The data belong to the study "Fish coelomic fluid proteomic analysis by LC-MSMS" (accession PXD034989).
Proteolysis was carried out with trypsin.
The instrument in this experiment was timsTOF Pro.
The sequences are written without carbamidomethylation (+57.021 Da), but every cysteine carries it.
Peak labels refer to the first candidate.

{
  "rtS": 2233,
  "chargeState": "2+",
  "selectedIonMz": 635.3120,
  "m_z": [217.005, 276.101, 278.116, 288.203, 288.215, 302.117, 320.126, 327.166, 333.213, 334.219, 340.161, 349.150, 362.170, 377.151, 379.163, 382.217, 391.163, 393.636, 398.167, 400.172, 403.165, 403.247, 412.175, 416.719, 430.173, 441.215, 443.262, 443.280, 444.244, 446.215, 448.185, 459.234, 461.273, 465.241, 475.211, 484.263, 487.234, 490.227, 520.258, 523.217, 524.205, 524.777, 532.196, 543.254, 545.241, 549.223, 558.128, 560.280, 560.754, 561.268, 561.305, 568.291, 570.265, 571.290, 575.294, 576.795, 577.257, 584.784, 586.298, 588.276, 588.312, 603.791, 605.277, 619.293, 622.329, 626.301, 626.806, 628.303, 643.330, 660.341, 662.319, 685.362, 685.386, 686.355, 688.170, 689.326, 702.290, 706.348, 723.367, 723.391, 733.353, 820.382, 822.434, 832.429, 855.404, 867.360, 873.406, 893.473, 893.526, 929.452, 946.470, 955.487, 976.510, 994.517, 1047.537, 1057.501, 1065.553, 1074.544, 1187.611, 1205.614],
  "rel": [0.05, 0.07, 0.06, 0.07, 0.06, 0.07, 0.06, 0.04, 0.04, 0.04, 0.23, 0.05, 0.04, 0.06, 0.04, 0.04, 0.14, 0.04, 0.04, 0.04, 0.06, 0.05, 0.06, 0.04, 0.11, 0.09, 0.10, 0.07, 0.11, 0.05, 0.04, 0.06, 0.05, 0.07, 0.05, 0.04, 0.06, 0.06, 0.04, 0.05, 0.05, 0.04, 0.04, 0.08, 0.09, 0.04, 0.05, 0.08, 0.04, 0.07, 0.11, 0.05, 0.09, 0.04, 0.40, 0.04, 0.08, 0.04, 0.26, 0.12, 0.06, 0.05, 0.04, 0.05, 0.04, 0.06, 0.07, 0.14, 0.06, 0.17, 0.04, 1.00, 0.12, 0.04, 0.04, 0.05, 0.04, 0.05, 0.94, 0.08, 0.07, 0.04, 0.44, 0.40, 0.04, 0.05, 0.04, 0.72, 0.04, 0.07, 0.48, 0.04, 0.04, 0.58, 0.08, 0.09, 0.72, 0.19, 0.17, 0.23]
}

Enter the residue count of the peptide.
Peptide length = 12 residues.

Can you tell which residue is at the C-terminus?
That is lysine (K).

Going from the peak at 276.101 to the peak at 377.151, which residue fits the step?
The gap comes to 101.050. The residue that fits is threonine (T), residue mass 101.048.

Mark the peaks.
333.213 = y_3 +VSK | 461.273 = y_4 +Q | 723.367 = y_6 +FD | 822.434 = y_7 +V | 893.473 = y_8 +A | 994.517 = y_9 +T | 1065.553 = y_10 +A | 276.101 = b_3 +GM[Oxidation]A | 377.151 = b_4 +T | 448.185 = b_5 +A | 443.262 = y_4-H2O | 444.244 = y_4-NH3 | 976.510 = y_9-H2O | 1047.537 = y_10-H2O | 430.173 = b_5-H2O | 873.406 = b_9-CH4SO | 626.301 = parent-H2O++ | 302.117 = internal-M[Oxidation]AT-H2O | 320.126 = internal-M[Oxidation]AT | 362.170 = internal-VFD | 391.163 = internal-FDQ | 490.227 = internal-VFDQ | 626.806 = parent-H2O++ iso1

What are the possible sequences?
GM[Oxidation]ATAVFDQVSK
Confidence: secure, 99%
Runners-up: none in contention

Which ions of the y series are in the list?
y3, y4, y6, y7, y8, y9 and y10.

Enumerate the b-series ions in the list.
b3, b4 and b5.